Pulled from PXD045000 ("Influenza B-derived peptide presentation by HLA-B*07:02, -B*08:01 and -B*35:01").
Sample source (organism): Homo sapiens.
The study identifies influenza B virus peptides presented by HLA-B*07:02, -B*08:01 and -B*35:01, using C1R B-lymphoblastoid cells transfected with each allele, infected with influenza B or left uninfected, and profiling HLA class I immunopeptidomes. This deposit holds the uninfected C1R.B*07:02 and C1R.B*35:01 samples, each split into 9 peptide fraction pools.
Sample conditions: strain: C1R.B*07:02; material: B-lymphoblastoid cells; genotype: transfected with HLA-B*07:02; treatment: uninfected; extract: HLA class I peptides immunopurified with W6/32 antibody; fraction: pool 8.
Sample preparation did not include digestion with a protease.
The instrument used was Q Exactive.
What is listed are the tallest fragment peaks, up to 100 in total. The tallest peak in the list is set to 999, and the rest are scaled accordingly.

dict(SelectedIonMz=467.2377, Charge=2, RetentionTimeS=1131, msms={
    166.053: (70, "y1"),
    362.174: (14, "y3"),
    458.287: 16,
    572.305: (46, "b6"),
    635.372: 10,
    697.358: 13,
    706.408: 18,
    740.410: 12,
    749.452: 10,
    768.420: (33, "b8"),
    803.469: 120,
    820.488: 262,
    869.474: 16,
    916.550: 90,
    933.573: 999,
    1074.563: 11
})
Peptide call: SPKSTAPVM(+15.99)
Confidence in the match: moderate, 75%